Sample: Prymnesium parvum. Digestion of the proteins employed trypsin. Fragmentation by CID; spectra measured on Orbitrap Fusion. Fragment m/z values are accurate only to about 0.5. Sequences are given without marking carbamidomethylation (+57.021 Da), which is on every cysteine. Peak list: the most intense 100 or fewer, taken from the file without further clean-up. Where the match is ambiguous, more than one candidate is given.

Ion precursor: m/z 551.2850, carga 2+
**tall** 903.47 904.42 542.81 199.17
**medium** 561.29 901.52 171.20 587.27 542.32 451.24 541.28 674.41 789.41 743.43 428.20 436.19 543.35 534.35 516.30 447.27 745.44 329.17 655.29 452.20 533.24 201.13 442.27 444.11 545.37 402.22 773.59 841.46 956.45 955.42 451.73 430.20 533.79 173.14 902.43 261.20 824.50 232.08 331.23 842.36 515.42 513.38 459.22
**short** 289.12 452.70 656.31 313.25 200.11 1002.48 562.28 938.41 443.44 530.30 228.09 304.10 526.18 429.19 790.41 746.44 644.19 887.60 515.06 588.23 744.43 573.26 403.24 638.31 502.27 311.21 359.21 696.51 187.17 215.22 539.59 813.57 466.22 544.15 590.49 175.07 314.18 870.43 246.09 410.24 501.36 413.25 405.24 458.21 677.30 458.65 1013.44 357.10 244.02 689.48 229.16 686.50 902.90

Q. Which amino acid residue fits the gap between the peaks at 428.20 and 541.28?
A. The peaks are 113.08 apart, matching leucine or isoleucine (L/I) with residue mass 113.08.

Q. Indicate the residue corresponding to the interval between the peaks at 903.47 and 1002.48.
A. Subtraction gives 99.01, which matches the residue mass of valine (V) (99.07).

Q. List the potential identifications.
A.
1. VVNDLNWNK (prob. 99%)

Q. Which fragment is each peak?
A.
* 261.20 = y2
* 447.27 = y3
* 561.29 = y4
* 674.41 = y5
* 789.41 = y6
* 903.47 = y7
* 1002.48 = y8
* 199.17 = b2
* 313.25 = b3
* 428.20 = b4
* 541.28 = b5
* 655.29 = b6
* 841.46 = b7
* 955.42 = b8
* 430.20 = y3-17
* 410.24 = b4-18
* 638.31 = b6-17
* 824.50 = b7-17
* 938.41 = b8-17
* 171.20 = a2
* 542.32 = p-18^2+
* 562.28 = y4 M+1
* 656.31 = b6 M+1
* 790.41 = y6 M+1
* 904.42 = y7 M+1

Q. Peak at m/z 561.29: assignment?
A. m/z 561.29 is y4: the last 4 residues (NWNK), charge 1+.

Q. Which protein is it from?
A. Ion transport domain-containing protein (AB1Y20_010086, A0AB34K3W2), residues 107 to 115; the same sequence is also encoded elsewhere (other genes: 1).

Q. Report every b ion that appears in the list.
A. b2, b3, b4, b5, b6, b7 and b8.

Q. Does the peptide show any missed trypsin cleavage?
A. No missed cleavages.